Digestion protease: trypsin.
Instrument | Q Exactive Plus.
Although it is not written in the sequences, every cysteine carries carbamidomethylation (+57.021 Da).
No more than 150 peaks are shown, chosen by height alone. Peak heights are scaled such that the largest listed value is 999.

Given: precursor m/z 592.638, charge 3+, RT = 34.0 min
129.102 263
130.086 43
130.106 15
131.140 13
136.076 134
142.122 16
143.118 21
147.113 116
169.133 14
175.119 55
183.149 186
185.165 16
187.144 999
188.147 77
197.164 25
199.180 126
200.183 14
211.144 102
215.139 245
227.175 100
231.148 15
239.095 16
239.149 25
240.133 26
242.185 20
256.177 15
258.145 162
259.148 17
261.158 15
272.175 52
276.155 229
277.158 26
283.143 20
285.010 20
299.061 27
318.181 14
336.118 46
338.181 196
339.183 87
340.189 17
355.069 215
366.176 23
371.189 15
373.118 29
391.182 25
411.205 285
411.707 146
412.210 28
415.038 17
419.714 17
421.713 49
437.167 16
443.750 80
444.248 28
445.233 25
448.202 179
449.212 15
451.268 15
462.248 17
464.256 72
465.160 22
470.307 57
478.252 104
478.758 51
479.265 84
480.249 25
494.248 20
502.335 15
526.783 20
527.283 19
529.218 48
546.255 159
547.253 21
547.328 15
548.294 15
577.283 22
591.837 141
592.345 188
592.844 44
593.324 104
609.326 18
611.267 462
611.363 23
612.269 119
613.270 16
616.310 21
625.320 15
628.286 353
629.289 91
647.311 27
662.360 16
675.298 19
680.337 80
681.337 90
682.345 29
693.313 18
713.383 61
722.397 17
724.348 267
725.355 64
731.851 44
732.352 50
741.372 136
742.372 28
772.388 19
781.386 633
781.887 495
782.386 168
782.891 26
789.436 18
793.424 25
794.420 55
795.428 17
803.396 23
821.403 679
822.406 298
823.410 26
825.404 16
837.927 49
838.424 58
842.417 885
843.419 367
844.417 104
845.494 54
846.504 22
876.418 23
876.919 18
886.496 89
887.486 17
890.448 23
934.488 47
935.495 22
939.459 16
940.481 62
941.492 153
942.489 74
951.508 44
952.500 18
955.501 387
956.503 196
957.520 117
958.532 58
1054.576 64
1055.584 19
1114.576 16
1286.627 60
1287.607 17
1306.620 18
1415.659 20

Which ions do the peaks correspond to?
  187.14 a2+
  842.42 b7+
  821.40 y7+
  781.39 y13++
  781.89 y13++ isotope
  611.27 y5+
  955.50 b8+
  843.42 b7+ isotope
  822.41 y7+ isotope
  411.21 y7++
  724.35 y6+
  129.10 y1-H2O+
  215.14 b2+
  276.16 y2+
  956.50 b8+ isotope
  183.15 internal LP-CO
  448.20 y4+
  782.39 y13++ 2nd isotope
  258.15 y2-H2O+
  546.26 internal PLYGD
  411.71 y7++ isotope
  136.08 imm Y
  612.27 y5+ isotope
  147.11 y1+
  478.25 b8++
  844.42 b7+ 2nd isotope
  211.14 internal LP
  188.15 a2+ isotope
  725.36 y6+ isotope
  838.42 y14++ isotope
  470.31 b4+
  478.76 b8++ isotope
  732.35 y12++ isotope
  421.71 b7++
  837.93 y14++
  529.22 internal RPCD
  934.49 y8+
  336.12 internal YGD
  731.85 y12++
  130.09 y1-NH3+
  373.12 internal PCD
  412.21 y7++ 2nd isotope
  782.89 y13++ 3rd isotope
  823.41 y7+ 2nd isotope
  277.16 y2+ isotope
  391.18 y3+
  803.40 y7-H2O+
  465.16 internal YGDE
  935.50 y8+ isotope
  547.25 internal PLYGD isotope
  526.78 b9++
  675.30 internal PLYGDE
  772.39 y13-H2O++
  527.28 b9++ isotope
  259.15 y2-H2O+ isotope
  613.27 y5+ 2nd isotope
  130.11 y1-H2O+ isotope
  256.18 internal VR

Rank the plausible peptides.
TLVRPCDLPLYGDEK
Confidence in the match: 99%

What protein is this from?
MICOS complex subunit (NEZAVI_LOCUS11939, A0A9P0MU00), residues 43 to 57.

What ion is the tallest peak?
m/z 187.144 is labelled a2+, which refers to the first 2 residues (TL), charge 1+, minus CO.